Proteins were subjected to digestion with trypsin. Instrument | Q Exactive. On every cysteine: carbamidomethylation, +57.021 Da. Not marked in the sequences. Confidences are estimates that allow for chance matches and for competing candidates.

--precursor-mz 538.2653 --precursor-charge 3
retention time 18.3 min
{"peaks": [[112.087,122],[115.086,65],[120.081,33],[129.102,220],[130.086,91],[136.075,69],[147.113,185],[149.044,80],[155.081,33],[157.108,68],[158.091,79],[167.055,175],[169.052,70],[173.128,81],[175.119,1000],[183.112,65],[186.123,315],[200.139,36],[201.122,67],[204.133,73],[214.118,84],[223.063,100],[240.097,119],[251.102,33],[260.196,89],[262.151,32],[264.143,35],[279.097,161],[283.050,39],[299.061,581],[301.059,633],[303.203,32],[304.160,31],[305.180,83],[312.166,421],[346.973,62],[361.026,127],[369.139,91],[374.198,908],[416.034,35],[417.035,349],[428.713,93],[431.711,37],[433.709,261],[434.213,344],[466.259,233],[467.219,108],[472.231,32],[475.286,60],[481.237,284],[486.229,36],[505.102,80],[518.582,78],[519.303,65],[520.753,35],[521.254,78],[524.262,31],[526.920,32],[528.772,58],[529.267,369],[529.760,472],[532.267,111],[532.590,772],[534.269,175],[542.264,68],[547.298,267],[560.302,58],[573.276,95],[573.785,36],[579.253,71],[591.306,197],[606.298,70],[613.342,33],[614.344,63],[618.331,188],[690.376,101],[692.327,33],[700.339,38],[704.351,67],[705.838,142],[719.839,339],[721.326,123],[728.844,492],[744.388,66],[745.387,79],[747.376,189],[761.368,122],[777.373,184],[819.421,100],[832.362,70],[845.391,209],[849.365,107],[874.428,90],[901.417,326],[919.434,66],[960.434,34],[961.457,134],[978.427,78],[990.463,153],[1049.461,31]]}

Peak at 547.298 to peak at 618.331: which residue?
The gap equals 71.033 and corresponds to alanine (A), which has a residue mass of 71.037.

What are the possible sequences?
RGGYLAEQDRYER (confidence 99%)

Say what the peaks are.
175.119 is y1; 532.590 is p-17^3+; 728.844 is y12^2+; 312.166 is y4^2+; 434.213 is b4; 719.839 is b12^2+; 547.298 is b5; 433.709 is y6^2+; 747.376 is b7; 618.331 is b6; 990.463 is b9; 721.326 is y5-17; 112.087 is imm. R-17; 532.267 is p-18^3+; 467.219 is y3; 158.091 is y1-17; 978.427 is y7-17; 606.298 is y4-17; 136.075 is imm. Y; 157.108 is y1-18; 519.303 is a5; 700.339 is y11^2+; 573.785 is b10^2+; 486.229 is y12^3+; 1049.461 is y8-17; 304.160 is y2